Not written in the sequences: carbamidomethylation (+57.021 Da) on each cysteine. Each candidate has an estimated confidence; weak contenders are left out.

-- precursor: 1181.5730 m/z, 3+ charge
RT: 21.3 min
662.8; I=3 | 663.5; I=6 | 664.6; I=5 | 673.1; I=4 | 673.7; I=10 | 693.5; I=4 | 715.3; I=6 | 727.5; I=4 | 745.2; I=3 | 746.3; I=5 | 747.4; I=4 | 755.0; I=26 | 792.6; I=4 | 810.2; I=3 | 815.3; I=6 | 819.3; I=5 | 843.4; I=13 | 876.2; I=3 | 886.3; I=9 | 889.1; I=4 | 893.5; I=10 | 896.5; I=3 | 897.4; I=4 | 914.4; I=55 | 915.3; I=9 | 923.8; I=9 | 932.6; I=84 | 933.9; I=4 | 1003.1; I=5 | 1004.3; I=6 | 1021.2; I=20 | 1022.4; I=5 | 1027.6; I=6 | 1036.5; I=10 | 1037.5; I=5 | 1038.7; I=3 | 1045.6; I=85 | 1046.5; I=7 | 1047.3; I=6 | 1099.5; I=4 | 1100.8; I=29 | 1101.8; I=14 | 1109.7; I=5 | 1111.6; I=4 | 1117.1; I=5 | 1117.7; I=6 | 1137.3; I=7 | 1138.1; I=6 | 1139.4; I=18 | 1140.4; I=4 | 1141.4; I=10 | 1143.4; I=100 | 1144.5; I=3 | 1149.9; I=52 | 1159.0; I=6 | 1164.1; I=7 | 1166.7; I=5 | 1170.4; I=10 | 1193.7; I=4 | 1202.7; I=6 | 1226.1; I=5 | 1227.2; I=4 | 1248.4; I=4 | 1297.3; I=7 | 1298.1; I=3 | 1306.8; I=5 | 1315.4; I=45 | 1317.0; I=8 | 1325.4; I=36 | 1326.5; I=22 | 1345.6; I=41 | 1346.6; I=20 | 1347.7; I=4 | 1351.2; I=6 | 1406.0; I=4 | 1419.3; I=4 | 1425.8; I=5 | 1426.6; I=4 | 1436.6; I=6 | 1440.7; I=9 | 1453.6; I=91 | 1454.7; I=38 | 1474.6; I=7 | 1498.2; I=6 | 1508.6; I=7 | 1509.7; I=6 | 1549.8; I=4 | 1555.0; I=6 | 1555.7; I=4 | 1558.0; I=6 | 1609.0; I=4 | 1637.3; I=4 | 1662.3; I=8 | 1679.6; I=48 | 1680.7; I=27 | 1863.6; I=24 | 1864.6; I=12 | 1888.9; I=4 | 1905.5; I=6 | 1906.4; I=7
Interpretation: DTNVREQAPQSVQPEPEEYPVKQTENNYPR (near certain)
Mods: none
Mass error: +7.4 ppm
Explained intensity: 73%
Source protein: Cell division protein FtsZ (ftsZ, A0A2T5IR51)
Taxon: Trichococcus patagoniensis
Stretches of unproven order: T2-E6, P9-Q10, V12-Q13, P14-E15, P16-E18, V21-K22, T24-E25, N26-R30
Annotation: 1143.4 = y29+++; 1453.6 = b13+; 1045.6 = y17++; 932.6 = y15++; 914.4 = b8+; 1149.9 = y19-H2O++; 1679.6 = b15+; 1315.4 = y22++; 1345.6 = y11+; 1454.7 = b13+ 13C; 1325.4 = b12+ or b23++; 1100.8 = y18-NH3++ or y18-H2O++; 1680.7 = b15+ 13C; 755.0 = y12++; 1863.6 = y15+; 1021.2 = y8+; 1346.6 = y11+ 13C; 1139.4 = b10+; 843.4 = b7+; 1864.6 = y15+ 13C; 1036.5 = y17-H2O++; 893.5 = y7+; 673.7 = y11++; 886.3 = a8+; 1440.7 = b25++; 923.8 = y15-H2O++ or y15-NH3++; 915.3 = b8+ 13C; 1508.6 = y12+; 1509.7 = y12+ 13C; 1159.0 = y19++; 715.3 = b6+; 1099.5 = b19++; 1248.4 = y10+; 1140.4 = b10+ 13C

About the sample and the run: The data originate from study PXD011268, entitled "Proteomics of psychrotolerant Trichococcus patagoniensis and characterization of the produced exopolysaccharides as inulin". Taxonomy: Trichococcus patagoniensis. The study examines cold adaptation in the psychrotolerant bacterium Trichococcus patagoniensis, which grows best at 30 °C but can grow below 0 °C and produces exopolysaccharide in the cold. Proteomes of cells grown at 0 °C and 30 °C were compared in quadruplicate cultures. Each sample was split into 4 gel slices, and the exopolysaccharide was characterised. Recorded for this sample: strain: DSM 18806T; material: cells; treatment: growth at 0 °C; extract: French press lysate, in-gel tryptic digest; fraction: gel slice b. Enzymatic digestion was performed using trypsin. MS2 spectra: CID, acquired on LTQ Orbitrap. Expect fragment mass errors of up to 0.5 m/z.